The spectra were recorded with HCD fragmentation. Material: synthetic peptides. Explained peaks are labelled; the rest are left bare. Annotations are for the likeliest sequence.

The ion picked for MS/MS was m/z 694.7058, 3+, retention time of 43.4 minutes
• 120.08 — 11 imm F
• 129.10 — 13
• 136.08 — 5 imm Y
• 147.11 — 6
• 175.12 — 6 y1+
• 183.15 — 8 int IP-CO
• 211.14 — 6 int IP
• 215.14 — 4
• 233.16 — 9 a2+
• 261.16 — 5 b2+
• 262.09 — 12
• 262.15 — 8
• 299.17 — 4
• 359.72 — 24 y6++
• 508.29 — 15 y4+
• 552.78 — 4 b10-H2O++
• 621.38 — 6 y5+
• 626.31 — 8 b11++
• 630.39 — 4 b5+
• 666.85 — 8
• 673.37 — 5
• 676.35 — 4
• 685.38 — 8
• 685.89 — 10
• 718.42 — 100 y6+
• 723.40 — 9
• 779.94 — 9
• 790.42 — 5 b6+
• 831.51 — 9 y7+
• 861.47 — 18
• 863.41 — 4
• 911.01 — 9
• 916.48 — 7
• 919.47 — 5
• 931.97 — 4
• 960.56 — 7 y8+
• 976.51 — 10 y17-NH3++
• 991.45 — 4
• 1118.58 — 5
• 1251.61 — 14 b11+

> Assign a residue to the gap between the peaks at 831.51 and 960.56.
gap=129.05; residue=glutamate (E); residue mass=129.04

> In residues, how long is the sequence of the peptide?
Residues: 18.

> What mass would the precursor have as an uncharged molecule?
2081.096 Da, found by subtracting 1.00728 from the m/z and multiplying the difference by 3.

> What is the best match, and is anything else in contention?
LFQKLC(+57.02)SSSAEIPIGIYR, 99%

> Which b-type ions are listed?
b2, b5, b6 and b11.

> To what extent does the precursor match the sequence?
The theoretical m/z is 694.7066, which gives an error of -1.1 ppm.

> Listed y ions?
y1, y4, y5, y6, y7 and y8.